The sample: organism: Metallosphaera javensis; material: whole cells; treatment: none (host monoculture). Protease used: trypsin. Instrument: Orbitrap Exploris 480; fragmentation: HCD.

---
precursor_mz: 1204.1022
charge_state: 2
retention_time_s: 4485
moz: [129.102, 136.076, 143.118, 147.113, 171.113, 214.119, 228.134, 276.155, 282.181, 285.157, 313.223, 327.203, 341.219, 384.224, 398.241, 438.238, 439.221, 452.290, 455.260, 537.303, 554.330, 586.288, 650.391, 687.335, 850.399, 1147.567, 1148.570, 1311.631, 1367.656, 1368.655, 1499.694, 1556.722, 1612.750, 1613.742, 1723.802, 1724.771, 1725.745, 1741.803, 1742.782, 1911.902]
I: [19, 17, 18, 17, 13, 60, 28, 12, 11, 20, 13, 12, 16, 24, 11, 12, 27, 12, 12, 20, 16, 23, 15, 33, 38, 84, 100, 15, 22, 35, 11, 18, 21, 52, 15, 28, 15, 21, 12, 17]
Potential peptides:
#1 VNIGLGIQGGMGYPSIYTFYEK 99%
Chemical formula: C112H167N25O32S
Precursor error: -1.3 ppm
Matched intensity: 73%
Precursor neutral mass: 2406.190 Da
Identified fragments: 147.113 -> y1 +K, 276.155 -> y2 +E, 439.221 -> y3 +Y, 586.288 -> y4 +F, 687.335 -> y5 +T, 850.399 -> y6 +Y, 1147.567 -> y9 +PSI, 1367.656 -> y11 +GY, 1612.750 -> y14 +GGM, 214.119 -> b2 +VN, 327.203 -> b3 +I, 384.224 -> b4 +G, 554.330 -> b6 +LG, 129.102 -> y1-H2O, 537.303 -> b6-NH3, 650.391 -> b7-NH3, 143.118 -> int(IG-CO), 171.113 -> int(IG), 228.134 -> int(NI), 285.157 -> int(NIG), 341.219 -> int(IGLG), 398.241 -> int(NIGL), 136.076 -> imm. Y, 1148.570 -> y9 iso1, 1368.655 -> y11 iso1